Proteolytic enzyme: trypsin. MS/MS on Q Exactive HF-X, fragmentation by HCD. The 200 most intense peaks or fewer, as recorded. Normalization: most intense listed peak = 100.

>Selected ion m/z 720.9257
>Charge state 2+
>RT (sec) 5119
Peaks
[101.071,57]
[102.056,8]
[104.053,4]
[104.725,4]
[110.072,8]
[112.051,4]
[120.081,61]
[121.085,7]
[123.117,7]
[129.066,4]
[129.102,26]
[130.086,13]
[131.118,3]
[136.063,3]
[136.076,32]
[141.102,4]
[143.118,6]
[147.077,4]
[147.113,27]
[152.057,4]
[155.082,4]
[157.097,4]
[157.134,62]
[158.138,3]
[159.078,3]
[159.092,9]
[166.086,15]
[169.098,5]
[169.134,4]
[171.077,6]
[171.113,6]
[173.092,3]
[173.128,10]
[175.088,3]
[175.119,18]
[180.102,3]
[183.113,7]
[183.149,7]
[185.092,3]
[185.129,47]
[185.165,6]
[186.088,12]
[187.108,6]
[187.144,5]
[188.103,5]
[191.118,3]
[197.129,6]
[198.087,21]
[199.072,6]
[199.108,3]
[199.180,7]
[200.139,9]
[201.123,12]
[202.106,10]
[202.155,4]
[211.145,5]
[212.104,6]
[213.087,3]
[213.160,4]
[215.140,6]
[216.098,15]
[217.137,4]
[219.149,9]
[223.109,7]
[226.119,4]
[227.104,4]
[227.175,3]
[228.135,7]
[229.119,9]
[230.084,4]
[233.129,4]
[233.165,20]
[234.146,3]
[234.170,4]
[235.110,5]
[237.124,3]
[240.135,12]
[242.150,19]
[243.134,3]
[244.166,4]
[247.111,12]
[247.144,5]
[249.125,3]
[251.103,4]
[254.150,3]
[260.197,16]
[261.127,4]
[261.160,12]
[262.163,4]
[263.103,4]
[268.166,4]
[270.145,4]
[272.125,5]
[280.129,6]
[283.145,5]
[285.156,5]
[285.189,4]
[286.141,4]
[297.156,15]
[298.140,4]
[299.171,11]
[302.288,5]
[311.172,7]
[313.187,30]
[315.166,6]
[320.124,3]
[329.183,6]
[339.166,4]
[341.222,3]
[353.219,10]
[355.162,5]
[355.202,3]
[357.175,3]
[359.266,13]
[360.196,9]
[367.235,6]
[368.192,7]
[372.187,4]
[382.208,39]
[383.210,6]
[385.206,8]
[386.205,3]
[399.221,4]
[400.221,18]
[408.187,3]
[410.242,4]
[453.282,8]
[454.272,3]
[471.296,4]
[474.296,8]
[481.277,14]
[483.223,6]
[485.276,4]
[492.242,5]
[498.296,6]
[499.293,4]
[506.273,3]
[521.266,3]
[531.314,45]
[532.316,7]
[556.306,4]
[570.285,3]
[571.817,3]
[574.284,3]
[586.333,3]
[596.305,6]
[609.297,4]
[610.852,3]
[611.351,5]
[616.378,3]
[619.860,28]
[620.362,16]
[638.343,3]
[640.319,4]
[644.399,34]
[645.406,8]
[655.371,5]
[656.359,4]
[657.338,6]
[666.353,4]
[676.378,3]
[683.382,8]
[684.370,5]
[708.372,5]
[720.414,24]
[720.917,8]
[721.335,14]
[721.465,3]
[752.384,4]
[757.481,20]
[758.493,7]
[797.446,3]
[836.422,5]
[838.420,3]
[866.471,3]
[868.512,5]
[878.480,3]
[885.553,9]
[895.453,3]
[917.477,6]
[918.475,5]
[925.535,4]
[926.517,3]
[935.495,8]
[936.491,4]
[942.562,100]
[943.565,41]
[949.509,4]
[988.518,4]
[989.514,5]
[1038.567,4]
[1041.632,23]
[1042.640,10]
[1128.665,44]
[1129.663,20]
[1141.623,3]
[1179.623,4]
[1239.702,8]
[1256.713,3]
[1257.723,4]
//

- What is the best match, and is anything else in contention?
  ALQSVGQIIGDVLK
Conf.: 0.99

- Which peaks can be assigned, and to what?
  y9+ 942.56, a2+ 157.13, Imm-Q 101.07, b2+ 185.13, y5+ 531.31, y11+ 1128.67, y9+ iso1 943.57, b4-H2O+ 382.21, y6+ 644.40, b3+ 313.19, y12-H2O++ 619.86, y1+ 147.11, y1-H2O+ 129.10, y10+ 1041.63, int QS-H2O 198.09, y11+ iso1 1129.66, y7+ 757.48, int LQ 242.15, b4+ 400.22, y2+ 260.20, y12-H2O++ iso1 620.36, int QSV-H2O 297.16, int QS 216.10, b5-H2O+ 481.28, y1-NH3+ 130.09, y3+ 359.27, int GQ 186.09, int GQI 299.17, y10+ iso1 1042.64, int IGDV 385.21, y6+ iso1 645.41, y4+ 474.30, y12-NH3+ 1239.70, int II-CO 199.18, y5+ iso1 532.32, int LQS-H2O 311.17, int LQS 329.18, b4-H2O+ iso1 383.21, int IG-CO 143.12, int IG 171.11, int QSV 315.17, int VL-CO 185.17, int SV 187.11, int GDV 272.13, int SV-H2O 169.10, b7+ 684.37, int VGQ 285.16, int QS-CO 188.10, y8-NH3+ 868.51, int QSVG 372.19, a3+ 285.19, int VL 213.16, b7-H2O+ 666.35, y9-NH3+ 925.54, int IGD 286.14, y12+ iso1 1257.72, int VG 157.10, b6+ 556.31, int II 227.18, a2+ iso1 158.14, b8+ 797.45, y12+ 1256.71

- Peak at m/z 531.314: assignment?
  For m/z 531.314, the assignment is y5+: the last 5 residues (GDVLK), charge 1+.

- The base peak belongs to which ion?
  m/z 942.562, ion y9+, the last 9 residues (GQIIGDVLK), charge 1+.